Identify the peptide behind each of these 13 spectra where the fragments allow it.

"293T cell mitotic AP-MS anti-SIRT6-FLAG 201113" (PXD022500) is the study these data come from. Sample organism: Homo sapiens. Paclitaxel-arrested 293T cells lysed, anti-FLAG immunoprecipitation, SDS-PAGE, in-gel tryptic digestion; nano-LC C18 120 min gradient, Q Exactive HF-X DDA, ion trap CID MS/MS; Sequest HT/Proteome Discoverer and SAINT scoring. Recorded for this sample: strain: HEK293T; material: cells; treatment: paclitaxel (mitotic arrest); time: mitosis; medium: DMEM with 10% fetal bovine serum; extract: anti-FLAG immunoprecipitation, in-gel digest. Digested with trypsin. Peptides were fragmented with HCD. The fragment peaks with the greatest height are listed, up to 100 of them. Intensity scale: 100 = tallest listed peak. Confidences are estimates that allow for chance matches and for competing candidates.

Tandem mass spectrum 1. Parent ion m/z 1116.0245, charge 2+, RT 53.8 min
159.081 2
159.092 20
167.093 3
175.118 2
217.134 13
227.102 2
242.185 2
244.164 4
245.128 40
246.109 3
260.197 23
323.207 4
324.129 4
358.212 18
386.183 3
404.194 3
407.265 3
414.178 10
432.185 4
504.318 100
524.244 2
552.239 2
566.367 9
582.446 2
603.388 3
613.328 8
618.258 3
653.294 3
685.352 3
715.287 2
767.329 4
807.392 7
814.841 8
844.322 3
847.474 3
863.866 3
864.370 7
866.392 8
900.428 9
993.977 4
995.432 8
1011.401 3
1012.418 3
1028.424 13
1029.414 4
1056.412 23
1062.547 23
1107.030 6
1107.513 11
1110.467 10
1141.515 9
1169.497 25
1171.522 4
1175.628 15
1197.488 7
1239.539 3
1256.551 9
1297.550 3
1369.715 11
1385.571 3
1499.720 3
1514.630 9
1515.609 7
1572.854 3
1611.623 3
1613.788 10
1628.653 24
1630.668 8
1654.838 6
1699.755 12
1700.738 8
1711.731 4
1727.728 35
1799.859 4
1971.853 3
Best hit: SGTWWDEH(cam)LSEENVPFIK
Probability: 75%
Other candidates: anything else, 25%
What each peak is: 159.09 (immonium W), 217.13 (int. PF-CO), 242.19 (y2-H2O), 245.13 (int. PF), 246.11 (b3), 260.20 (y2), 324.13 (int. EH(cam)), 358.21 (int. PFI), 404.19 (a4), 407.27 (y3), 414.18 (b4-H2O), 432.19 (b4), 504.32 (y4), 524.24 (int. EH(cam)LS), 552.24 (int. DEH(cam)L), 603.39 (y5), 618.26 (b5), 685.35 (y11++), 715.29 (b6-H2O), 807.39 (y13++), 814.84 (b13++), 844.32 (b7-H2O), 864.37 (b14++), 900.43 (y14++), 1028.42 (a8), 1056.41 (b8), 1062.55 (y9), 1107.03 (parent-H2O++), 1107.51 (parent-NH3++), 1169.50 (b9), 1175.63 (y10), 1256.55 (b10), 1369.72 (y11), 1385.57 (b11), 1514.63 (b12), 1611.62 (b13-NH3), 1613.79 (y13), 1628.65 (b13), 1727.73 (b14), 1799.86 (y14), 1971.85 (b16)

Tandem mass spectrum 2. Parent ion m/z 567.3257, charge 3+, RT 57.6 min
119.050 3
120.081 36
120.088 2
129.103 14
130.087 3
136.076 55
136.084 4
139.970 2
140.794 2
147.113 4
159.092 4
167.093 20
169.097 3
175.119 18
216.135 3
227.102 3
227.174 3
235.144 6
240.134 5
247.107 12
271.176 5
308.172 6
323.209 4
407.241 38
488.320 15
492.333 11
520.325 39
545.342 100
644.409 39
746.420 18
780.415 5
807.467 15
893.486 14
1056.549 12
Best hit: (cam)-VLHIPEFYVGSILR
Probability: 50%
Other candidates: VLH(cam)IPEFYVGSILR, 25%; anything else, 25%
Too few site-determining ions to place the modification firmly.
What each peak is, assuming the first: 120.08 (immonium F), 129.10 (a1), 136.08 (immonium Y), 175.12 (y1), 227.10 (int. PE), 227.17 (int. IL), 271.18 (y2-NH3), 407.24 (b3), 488.32 (y4), 492.33 (a4), 520.33 (b4), 545.34 (y5), 644.41 (y6), 746.42 (b6), 807.47 (y7), 893.49 (b7), 1056.55 (b8)

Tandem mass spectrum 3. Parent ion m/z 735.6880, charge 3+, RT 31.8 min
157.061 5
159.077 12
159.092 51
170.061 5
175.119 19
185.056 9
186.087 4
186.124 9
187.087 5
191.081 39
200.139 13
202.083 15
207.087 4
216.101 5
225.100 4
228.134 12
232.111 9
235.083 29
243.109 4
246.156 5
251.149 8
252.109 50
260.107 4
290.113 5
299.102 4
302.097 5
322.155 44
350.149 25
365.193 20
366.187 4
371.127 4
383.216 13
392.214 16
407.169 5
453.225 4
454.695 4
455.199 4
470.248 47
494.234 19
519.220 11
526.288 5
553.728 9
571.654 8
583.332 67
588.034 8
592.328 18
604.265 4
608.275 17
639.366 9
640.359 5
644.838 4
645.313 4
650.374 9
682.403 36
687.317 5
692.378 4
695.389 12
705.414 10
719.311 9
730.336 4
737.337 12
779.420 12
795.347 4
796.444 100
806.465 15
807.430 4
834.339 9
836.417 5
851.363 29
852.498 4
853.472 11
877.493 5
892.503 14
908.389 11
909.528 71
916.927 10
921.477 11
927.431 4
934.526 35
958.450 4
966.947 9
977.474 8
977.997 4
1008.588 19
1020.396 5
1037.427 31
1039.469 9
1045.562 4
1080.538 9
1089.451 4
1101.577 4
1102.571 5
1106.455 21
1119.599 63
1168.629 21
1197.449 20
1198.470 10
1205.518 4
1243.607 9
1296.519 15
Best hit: NHIENQDE(cam)C(cam)VLNVISHAR
Probability: 60%
Other candidates: NHIENQD(cam)EC(cam)VLNVISHAR, 15%; anything else, 25%
Too few site-determining ions to place the modification firmly.
What each peak is, assuming the first: 175.12 (y1), 200.14 (int. LN-CO), 207.09 (int. SH-H2O), 225.10 (int. SH), 228.13 (int. LN), 232.11 (int. C(cam)V-CO), 235.08 (b2-NH3), 243.11 (int. NQ), 246.16 (y2), 251.15 (int. HI), 252.11 (b2), 260.11 (int. C(cam)V), 302.10 (int. DE(cam)), 365.19 (b3), 366.19 (y3-NH3), 383.22 (y3), 453.23 (y4-NH3), 470.25 (y4), 494.23 (b4), 519.22 (b8++), 583.33 (y5), 608.28 (b5), 682.40 (y6), 719.31 (b6-NH3), 779.42 (y7-NH3), 796.44 (y7), 834.34 (b7-NH3), 851.36 (b7), 892.50 (y8-NH3), 909.53 (y8), 977.47 (y16++), 1008.59 (y9), 1020.40 (b8-NH3), 1037.43 (b8), 1168.63 (y10), 1197.45 (b9), 1296.52 (b10)

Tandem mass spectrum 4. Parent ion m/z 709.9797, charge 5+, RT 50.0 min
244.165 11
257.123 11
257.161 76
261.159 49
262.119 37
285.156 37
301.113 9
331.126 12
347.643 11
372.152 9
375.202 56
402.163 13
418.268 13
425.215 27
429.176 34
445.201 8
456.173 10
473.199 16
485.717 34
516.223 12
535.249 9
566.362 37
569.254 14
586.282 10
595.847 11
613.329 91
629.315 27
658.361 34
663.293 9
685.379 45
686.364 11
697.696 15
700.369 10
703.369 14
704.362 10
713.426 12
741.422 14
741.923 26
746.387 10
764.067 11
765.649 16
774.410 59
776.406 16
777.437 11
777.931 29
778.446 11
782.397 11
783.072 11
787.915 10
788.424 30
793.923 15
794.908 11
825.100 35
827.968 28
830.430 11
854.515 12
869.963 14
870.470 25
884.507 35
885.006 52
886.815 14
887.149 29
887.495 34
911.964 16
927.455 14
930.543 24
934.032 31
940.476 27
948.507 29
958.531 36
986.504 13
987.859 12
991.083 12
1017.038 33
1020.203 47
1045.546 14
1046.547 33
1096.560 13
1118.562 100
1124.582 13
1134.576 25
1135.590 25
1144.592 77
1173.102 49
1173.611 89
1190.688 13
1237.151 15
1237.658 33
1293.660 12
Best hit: IFNITDNAAIKPGTPLYAAHFRPGQYVD(cam)VTAK
Probability: 20%
Other candidates: IFNITDNAAIK(cam)PGTPLYAAHFRPGQYVDVTAK, 5%; anything else, 75%
Too few site-determining ions to place the modification firmly.
What each peak is, assuming the first: 261.16 (b2), 375.20 (b3), 418.27 (y4), 704.36 (b6), 782.40 (y21+++), 787.92 (y13++), 825.10 (y22+++), 940.48 (y16++), 986.50 (y27+++), 1020.20 (y28+++), 1045.55 (y18++), 1046.55 (b20-NH3++), 1124.58 (y20++), 1134.58 (y10), 1173.10 (y21++), 1173.61 (y21++ isotope), 1237.15 (y22++), 1237.66 (y22++ isotope)

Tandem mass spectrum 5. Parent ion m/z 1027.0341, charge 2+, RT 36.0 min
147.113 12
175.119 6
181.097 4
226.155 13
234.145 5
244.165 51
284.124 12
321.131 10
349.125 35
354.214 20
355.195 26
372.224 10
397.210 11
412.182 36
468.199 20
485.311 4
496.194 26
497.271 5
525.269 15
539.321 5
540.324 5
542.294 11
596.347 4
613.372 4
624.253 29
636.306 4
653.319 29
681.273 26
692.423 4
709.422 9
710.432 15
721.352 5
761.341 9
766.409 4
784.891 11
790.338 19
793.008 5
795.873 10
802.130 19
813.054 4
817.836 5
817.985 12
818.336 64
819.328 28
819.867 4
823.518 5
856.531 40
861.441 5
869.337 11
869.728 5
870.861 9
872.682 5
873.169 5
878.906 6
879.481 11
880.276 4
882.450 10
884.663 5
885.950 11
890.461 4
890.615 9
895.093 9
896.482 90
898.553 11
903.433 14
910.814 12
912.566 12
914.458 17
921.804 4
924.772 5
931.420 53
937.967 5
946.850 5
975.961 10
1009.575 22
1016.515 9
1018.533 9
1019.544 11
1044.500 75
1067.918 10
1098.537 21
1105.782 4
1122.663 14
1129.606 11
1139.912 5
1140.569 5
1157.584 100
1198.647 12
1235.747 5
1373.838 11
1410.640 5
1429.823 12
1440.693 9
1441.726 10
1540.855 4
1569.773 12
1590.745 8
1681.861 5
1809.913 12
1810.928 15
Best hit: GN(-nh3)GHFQGHLLLPGEQIQPK
Probability: 70%
Other candidates: anything else, 30%
What each peak is: 147.11 (y1), 226.16 (y2-H2O), 244.17 (y2), 284.12 (int. PGE), 321.13 (a4), 349.13 (b4), 354.21 (y3-H2O), 355.20 (y3-NH3), 372.22 (y3), 397.21 (int. LPGE), 412.18 (int. PGEQ), 468.20 (a5), 485.31 (y4), 496.19 (b5), 525.27 (int. PGEQI), 596.35 (y5-NH3), 613.37 (y5), 624.25 (b6), 681.27 (b7), 784.89 (b15++), 790.34 (a8), 818.34 (b8), 896.48 (y8), 931.42 (b9), 1009.58 (y9), 1016.52 (a10), 1018.53 (parent-NH3++), 1044.50 (b10), 1122.66 (y10), 1140.57 (b11-NH3), 1157.58 (b11), 1235.75 (y11), 1429.82 (y13), 1440.69 (b14), 1540.86 (y14-NH3), 1681.86 (b16), 1809.91 (b17), 1810.93 (b17 isotope)

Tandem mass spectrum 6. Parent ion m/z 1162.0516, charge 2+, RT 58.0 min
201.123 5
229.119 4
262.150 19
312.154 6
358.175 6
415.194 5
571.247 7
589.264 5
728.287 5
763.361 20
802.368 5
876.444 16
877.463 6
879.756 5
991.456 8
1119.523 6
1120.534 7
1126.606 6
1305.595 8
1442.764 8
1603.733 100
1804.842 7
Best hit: EVFGSSLPSNWQDISLE(cam)DSR
Probability: 20%
Other candidates: EVFGSSLPSNWQDISLED(cam)SR, 20%; anything else, 60%
Too few site-determining ions to place the modification firmly.
What each peak is, assuming the first: 201.12 (a2), 229.12 (b2), 262.15 (y2), 358.18 (b3-H2O), 415.19 (b4-H2O), 589.26 (b6-H2O), 763.36 (y6), 802.37 (y13++), 876.44 (y7), 991.46 (y8), 1119.52 (y9), 1120.53 (y9 isotope), 1305.60 (y10), 1603.73 (y13)

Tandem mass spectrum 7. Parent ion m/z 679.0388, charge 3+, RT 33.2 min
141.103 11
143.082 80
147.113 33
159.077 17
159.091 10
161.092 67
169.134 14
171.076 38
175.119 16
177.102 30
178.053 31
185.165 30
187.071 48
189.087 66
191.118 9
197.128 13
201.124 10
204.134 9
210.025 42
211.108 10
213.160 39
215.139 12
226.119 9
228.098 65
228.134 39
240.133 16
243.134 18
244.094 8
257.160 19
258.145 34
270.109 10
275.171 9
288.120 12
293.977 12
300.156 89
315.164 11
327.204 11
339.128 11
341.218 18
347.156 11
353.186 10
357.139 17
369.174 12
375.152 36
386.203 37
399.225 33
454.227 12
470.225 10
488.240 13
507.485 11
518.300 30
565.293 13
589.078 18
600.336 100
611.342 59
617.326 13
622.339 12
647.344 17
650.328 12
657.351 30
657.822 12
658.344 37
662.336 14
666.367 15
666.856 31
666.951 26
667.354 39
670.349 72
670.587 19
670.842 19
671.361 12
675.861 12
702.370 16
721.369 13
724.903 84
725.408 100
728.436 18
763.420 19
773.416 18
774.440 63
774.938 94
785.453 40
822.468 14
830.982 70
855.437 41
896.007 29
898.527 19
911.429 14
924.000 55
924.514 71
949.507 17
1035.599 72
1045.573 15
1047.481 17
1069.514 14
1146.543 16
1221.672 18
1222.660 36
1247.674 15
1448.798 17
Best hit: STGELVVQWHLK(cam)PVEQK
Probability: 70%
Other candidates: anything else, 30%
What each peak is: 147.11 (y1), 159.09 (immonium W), 161.09 (a2), 171.08 (b2-H2O), 189.09 (b2), 228.10 (b3-H2O), 257.16 (y2-H2O), 258.15 (y2-NH3), 270.11 (int. TGE-H2O), 275.17 (y2), 288.12 (int. TGE), 300.16 (int. GEL), 327.20 (int. VVQ), 347.16 (a4), 357.14 (b4-H2O), 375.15 (b4), 386.20 (y3-H2O), 399.23 (int. GELV), 454.23 (int. PVEQ), 470.23 (b5-H2O), 488.24 (b5), 518.30 (y8++), 565.29 (int. QWHL), 600.34 (y5), 611.34 (y9++), 617.33 (b11-NH3++), 666.37 (y10-H2O++), 666.86 (y10-NH3++), 667.35 (y10-NH3++ isotope), 724.90 (y11++), 725.41 (y11++ isotope), 774.44 (y12++), 774.94 (y12++ isotope), 785.45 (y6), 822.47 (y13-NH3++), 830.98 (y13++), 898.53 (y7), 924.00 (y15++), 1035.60 (y8), 1221.67 (y9), 1448.80 (y11)

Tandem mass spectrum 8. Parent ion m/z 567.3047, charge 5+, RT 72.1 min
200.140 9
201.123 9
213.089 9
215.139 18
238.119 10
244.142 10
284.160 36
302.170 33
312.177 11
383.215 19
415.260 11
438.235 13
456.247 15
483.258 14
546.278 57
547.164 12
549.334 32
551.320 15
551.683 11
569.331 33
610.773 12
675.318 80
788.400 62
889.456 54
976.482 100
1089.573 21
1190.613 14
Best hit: TSIIATISPASLNLEETLSTLEYAHR with an M+2 precursor
Probability: 90%
What each peak is: 201.12 (int. SI), 215.14 (int. TI), 284.16 (b3-H2O), 302.17 (b3), 312.18 (y2), 383.22 (y3), 415.26 (b4), 483.26 (int. PASLN), 546.28 (y4), 569.33 (b6-H2O), 675.32 (y5), 788.40 (y6), 889.46 (y7), 976.48 (y8), 1089.57 (y9), 1190.61 (y10)

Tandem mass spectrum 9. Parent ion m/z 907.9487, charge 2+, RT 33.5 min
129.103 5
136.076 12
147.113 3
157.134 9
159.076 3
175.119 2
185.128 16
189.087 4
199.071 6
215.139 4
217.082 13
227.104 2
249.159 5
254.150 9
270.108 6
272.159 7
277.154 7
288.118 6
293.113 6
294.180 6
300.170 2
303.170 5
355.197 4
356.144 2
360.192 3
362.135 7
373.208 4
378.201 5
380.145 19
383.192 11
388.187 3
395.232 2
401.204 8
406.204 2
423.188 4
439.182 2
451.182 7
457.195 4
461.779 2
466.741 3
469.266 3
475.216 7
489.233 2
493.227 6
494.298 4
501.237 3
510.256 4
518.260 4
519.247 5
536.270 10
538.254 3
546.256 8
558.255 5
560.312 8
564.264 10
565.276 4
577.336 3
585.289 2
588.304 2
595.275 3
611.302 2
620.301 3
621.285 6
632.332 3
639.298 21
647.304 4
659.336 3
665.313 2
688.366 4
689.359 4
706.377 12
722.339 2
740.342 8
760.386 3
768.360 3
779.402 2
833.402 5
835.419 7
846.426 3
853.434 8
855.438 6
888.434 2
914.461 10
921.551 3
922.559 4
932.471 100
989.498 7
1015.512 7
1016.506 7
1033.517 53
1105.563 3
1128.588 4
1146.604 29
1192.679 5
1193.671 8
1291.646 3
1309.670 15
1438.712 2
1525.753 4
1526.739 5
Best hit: LASEYLTPEEM(cam)VTFK
Probability: 35%
Other candidates: LASEYLTPEE(cam)MVTFK, 20%; LASEYLTPE(cam)EMVTFK, 15%; anything else, 30%
Too few site-determining ions to place the modification firmly.
What each peak is, assuming the first: 129.10 (y1-H2O), 136.08 (immonium Y), 147.11 (y1), 157.13 (a2), 185.13 (b2), 254.15 (b3-H2O), 270.11 (int. ASE-H2O), 272.16 (b3), 277.15 (y2-NH3), 288.12 (int. ASE), 294.18 (y2), 356.14 (int. PEE), 362.14 (int. SEY-H2O), 373.21 (a4), 378.20 (y3-NH3), 380.15 (int. SEY), 383.19 (b4-H2O), 395.23 (y3), 401.20 (b4), 451.18 (int. ASEY), 457.20 (int. TPEE), 493.23 (int. SEYL), 494.30 (y4), 510.26 (y8-H2O++), 519.25 (y8++), 536.27 (a5), 546.26 (b5-H2O), 564.26 (b5), 659.34 (b6-H2O), 760.39 (b7-H2O), 1525.75 (y12-H2O), 1526.74 (y12-NH3)

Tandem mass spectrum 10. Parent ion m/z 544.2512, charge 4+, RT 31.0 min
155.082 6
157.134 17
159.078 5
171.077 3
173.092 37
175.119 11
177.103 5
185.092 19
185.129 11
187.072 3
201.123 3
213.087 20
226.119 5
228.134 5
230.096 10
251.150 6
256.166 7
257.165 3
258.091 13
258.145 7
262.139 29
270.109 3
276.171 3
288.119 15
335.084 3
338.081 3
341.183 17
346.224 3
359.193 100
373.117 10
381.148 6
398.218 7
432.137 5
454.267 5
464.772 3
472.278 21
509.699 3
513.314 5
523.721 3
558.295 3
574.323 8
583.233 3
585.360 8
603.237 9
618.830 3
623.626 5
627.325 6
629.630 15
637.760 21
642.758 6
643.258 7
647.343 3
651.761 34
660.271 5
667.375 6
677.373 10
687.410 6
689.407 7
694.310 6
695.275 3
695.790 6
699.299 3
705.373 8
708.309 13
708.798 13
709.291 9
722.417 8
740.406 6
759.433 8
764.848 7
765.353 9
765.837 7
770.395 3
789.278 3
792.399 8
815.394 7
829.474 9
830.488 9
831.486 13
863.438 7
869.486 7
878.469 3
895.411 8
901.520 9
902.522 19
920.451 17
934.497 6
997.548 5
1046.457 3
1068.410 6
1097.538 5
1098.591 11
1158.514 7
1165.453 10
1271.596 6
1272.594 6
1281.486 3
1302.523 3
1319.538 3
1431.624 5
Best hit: TADPC(cam)C(pam)YGHTQFHLLPDK
Probability: 70%
Other candidates: anything else, 30%
What each peak is: 155.08 (b2-H2O), 173.09 (b2), 262.14 (y2), 270.11 (b3-H2O), 288.12 (b3), 341.18 (y3-H2O), 359.19 (y3), 373.12 (int. DPC(cam)), 398.22 (int. FHL), 432.14 (int. PC(cam)C(pam)), 454.27 (y4-H2O), 472.28 (y4), 585.36 (y5), 629.63 (y15+++), 722.42 (y6), 789.28 (int. PC(cam)C(pam)YGH), 815.39 (y13++), 869.49 (y7), 895.41 (y14++), 997.55 (y8), 1098.59 (y9)

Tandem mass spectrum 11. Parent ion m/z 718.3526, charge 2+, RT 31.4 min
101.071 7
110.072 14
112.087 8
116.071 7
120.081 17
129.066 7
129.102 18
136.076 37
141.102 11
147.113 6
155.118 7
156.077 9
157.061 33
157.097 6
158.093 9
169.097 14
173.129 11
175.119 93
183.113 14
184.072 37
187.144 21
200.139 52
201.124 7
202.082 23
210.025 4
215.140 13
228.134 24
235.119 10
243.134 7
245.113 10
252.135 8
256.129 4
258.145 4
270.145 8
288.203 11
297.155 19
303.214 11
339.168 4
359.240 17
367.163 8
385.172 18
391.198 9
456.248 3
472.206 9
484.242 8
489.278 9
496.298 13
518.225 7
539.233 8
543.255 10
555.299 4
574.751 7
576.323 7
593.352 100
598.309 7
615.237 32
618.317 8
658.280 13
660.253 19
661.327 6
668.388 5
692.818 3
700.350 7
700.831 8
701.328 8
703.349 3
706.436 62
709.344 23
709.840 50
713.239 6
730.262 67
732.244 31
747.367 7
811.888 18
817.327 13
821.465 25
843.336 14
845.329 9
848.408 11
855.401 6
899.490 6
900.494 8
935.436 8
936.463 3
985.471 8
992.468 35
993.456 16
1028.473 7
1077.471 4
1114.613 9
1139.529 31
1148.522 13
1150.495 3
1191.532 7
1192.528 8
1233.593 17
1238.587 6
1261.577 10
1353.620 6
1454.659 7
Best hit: NLYSDDIPHALR plus a sodium ion in place of a proton (+21.982 Da), site not determined
Probability: 90%
What each peak is: 110.07 (immonium H), 112.09 (immonium R-NH3), 136.08 (immonium Y), 158.09 (y1-NH3), 175.12 (y1), 200.14 (a2), 228.13 (b2), 235.12 (int. PH), 288.20 (y2), 359.24 (y3), 391.20 (b3), 496.30 (y4), 539.23 (b9++), 574.75 (b10++), 576.32 (y5-NH3), 593.35 (y5), 615.24 (b5), 661.33 (y11++), 706.44 (y6), 709.34 (parent-H2O++), 709.84 (parent-NH3++), 713.24 (b6-NH3), 730.26 (b6), 821.47 (y7), 1028.47 (y9-NH3), 1077.47 (b9), 1191.53 (y10-NH3), 1192.53 (y10-NH3 isotope), 1233.59 (a11), 1261.58 (b11)

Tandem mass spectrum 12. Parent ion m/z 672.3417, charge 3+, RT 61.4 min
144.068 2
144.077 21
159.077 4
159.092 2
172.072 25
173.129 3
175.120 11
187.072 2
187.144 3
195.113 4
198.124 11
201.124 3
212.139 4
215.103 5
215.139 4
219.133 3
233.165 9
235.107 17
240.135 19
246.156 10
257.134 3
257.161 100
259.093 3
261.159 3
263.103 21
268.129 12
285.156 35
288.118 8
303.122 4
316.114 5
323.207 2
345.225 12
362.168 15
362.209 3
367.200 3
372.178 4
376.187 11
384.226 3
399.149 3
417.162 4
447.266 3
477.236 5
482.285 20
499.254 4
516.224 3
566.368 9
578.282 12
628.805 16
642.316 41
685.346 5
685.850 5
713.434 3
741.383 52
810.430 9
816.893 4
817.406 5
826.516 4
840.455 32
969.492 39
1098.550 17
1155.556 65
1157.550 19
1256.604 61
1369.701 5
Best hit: (cam)-NLVDFLTGEEVVC(cam)HVAR
Probability: 85%
Other candidates: anything else, 15%
What each peak is: 144.08 (a1), 159.08 (int. TG), 172.07 (b1), 175.12 (y1), 187.07 (int. GE), 187.14 (int. LT-CO), 215.10 (int. VD), 215.14 (int. LT), 233.17 (int. FL-CO), 235.11 (int. DF-CO), 246.16 (y2), 257.16 (a2), 259.09 (int. EE), 261.16 (int. FL), 263.10 (int. DF), 268.13 (b2-NH3), 285.16 (b2), 288.12 (int. TGE), 316.11 (int. GEE), 345.23 (y3), 362.21 (int. FLT), 367.20 (b3-NH3), 376.19 (int. DFL), 384.23 (b3), 417.16 (int. TGEE), 477.24 (int. DFLT), 482.29 (y4), 499.25 (b4), 578.28 (y10++), 628.81 (y11++), 642.32 (y5), 685.35 (y12++), 685.85 (y12++ isotope), 741.38 (y6), 840.46 (y7), 969.49 (y8), 1098.55 (y9), 1155.56 (y10), 1157.55 (b10-H2O), 1256.60 (y11), 1369.70 (y12)

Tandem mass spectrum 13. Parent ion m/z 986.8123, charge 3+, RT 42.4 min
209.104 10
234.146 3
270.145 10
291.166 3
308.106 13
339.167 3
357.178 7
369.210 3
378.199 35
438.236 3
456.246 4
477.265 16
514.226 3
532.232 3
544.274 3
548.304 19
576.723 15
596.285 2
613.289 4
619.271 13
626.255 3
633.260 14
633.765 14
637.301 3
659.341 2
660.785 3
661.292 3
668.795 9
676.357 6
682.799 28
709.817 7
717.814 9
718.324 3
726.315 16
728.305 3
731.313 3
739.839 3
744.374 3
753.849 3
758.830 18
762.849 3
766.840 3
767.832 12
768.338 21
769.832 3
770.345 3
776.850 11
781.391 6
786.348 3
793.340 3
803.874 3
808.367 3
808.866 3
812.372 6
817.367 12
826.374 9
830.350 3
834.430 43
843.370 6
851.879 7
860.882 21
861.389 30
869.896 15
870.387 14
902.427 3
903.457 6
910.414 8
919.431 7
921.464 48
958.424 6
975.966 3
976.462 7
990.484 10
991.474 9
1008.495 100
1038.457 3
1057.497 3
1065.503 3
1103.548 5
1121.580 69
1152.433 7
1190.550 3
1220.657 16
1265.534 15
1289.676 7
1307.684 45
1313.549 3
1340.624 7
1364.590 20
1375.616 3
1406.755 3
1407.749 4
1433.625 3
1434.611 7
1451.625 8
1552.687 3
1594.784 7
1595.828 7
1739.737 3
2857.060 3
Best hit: FC(cam)KYEH(cam)DDIVSTVSVLSSGTQAVSGSK
Probability: 40%
Other candidates: FC(cam)KYEHDD(cam)IVSTVSVLSSGTQAVSGSK, 15%; FC(cam)KYEHD(cam)DIVSTVSVLSSGTQAVSGSK, 15%; anything else, 30%
Too few site-determining ions to place the modification firmly.
What each peak is, assuming the first: 234.15 (y2), 291.17 (y3), 308.11 (b2), 378.20 (y4), 477.27 (y5), 548.30 (y6), 576.72 (b8++), 633.26 (b9++), 633.77 (b9++ isotope), 659.34 (y7-NH3), 676.36 (y7), 682.80 (b10++), 717.81 (b11-NH3++), 726.32 (b11++), 728.31 (b5), 767.83 (b12-H2O++), 768.34 (b12-NH3++), 776.85 (b12++), 817.37 (b13-H2O++), 826.37 (b13++), 834.43 (y9), 860.88 (b14-H2O++), 861.39 (b14-NH3++), 869.90 (b14++), 903.46 (y10-H2O), 910.41 (b15-H2O++), 919.43 (b15++), 921.46 (y10), 975.97 (b16++), 990.48 (y11-H2O), 991.47 (y11-NH3), 1008.50 (y11), 1121.58 (y12), 1152.43 (b8), 1220.66 (y13), 1265.53 (b9), 1289.68 (y14-H2O), 1307.68 (y14), 1364.59 (b10), 1406.76 (y15), 1407.75 (y15 isotope), 1433.63 (b11-H2O), 1434.61 (b11-NH3), 1451.63 (b11), 1552.69 (b12)